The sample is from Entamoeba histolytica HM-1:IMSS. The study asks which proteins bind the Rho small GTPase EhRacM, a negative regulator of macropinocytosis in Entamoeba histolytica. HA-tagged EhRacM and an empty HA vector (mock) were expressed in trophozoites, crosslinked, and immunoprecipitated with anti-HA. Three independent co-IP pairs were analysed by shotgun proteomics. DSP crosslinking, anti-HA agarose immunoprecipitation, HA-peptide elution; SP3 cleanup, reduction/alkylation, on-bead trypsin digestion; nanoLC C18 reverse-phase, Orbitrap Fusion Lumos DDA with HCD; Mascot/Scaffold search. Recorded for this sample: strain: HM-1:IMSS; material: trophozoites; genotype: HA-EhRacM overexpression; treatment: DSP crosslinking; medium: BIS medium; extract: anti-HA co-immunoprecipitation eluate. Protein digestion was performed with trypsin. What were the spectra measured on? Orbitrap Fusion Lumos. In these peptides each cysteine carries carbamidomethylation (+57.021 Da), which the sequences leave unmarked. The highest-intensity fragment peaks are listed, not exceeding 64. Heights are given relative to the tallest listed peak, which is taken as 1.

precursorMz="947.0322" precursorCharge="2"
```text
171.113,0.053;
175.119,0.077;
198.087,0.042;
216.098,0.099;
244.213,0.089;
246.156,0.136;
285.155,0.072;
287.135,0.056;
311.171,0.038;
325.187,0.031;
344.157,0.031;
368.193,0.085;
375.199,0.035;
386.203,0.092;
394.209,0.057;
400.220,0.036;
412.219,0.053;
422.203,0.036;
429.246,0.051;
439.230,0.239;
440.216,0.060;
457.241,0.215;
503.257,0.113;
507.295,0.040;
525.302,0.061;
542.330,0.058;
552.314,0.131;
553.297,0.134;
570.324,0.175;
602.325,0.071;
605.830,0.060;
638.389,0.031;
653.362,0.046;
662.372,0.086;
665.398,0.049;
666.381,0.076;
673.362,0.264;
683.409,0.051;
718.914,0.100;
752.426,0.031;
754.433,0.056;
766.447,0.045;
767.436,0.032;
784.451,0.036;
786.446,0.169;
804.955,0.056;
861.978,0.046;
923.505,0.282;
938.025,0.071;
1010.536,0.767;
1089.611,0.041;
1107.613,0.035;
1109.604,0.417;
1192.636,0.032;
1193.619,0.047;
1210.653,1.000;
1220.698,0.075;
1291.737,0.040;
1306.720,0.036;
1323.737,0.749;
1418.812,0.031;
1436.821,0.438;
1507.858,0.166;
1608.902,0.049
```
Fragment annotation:
- 171.11: b2
- 175.12: y1
- 198.09: internal-NT-H2O
- 216.10: internal-NT
- 246.16: y2
- 285.16: b3
- 287.14: internal-NTA
- 368.19: b4-H2O
- 375.20: y3
- 386.20: b4
- 400.22: internal-LNTA
- 429.25: a5
- 439.23: b5-H2O
- 440.22: b5-NH3
- 457.24: b5
- 503.26: y4
- 542.33: a6
- 552.31: b6-H2O
- 553.30: b6-NH3
- 570.32: b6
- 602.33: y5
- 605.83: y11(2+)
- 653.36: y12-H2O(2+)
- 662.37: y12(2+)
- 665.40: b7-H2O
- 666.38: b7-NH3
- 673.36: y6
- 683.41: b7
- 718.91: y13(2+)
- 754.43: y14(2+)
- 766.45: b8-H2O
- 767.44: b8-NH3
- 784.45: b8
- 786.45: y7
- 804.96: y15(2+)
- 861.98: y16(2+)
- 923.51: y8
- 938.03: parent-H2O(2+)
- 1010.54: y9
- 1089.61: b11-H2O
- 1107.61: b11
- 1109.60: y10
- 1192.64: y11-H2O
- 1193.62: y11-NH3
- 1210.65: y11
- 1220.70: b12
- 1291.74: b13
- 1306.72: y12-NH3
- 1323.74: y12
- 1418.81: y13-H2O
- 1436.82: y13
- 1507.86: y14
- 1608.90: y15
Sequence: GLNTALLTVSHIAVQEAR (0.99)
Modified residues: none; Chemical formula: C82H141N25O26; Calculated mass: 1892.0480 Da; Precursor error: +1.0 ppm; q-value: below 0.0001